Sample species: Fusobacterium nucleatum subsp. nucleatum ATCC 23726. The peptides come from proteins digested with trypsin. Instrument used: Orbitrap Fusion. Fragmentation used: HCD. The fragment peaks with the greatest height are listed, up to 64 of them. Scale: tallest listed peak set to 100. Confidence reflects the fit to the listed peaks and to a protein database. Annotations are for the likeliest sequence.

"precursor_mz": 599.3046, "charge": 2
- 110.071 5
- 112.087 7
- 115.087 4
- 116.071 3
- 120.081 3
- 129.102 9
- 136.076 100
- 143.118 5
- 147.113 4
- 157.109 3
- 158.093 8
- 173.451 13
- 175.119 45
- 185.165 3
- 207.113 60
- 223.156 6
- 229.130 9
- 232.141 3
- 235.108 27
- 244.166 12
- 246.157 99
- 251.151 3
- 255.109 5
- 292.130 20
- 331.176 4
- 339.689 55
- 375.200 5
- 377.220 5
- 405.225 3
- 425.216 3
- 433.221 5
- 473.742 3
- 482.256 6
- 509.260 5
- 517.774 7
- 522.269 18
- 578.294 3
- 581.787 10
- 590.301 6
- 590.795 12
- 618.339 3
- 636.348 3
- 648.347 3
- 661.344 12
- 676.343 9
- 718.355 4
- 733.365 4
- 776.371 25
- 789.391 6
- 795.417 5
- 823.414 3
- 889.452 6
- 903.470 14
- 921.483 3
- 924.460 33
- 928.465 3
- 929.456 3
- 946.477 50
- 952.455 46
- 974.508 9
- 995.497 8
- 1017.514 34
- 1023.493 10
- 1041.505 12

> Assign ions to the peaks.
y1 +R = 175.119, y2 +A = 246.157, y3 +E = 375.200, y4 +F = 522.269, y5++ +R = 339.689, y8++ +GLD = 482.256, y9++ +A = 517.774, b2 +YA = 235.108, b3 +G = 292.130, b6 +LDR = 676.343, b7 +F = 823.414, b8 +E = 952.455, b9 +A = 1023.493, y1-H2O = 157.109, y1-NH3 = 158.093, y2-NH3 = 229.130, y5-NH3 = 661.344, y5-NH3++ = 331.176, y6-NH3 = 776.371, y7-NH3 = 889.452, y8-NH3 = 946.477, y8-NH3++ = 473.742, y9-NH3 = 1017.514, y9-NH3++ = 509.260, a2 = 207.113, a6 = 648.347, a7 = 795.417, a8 = 924.460, a9 = 995.497, parent-H2O++ = 590.301, parent-NH3++ = 590.795, internal RFE = 433.221, immonium R-NH3 = 112.087, immonium F = 120.081, immonium Y = 136.076

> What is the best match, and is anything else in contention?
YAGLDRFEAR
Estimated probability: 99%

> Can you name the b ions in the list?
b2, b3, b6, b7, b8 and b9.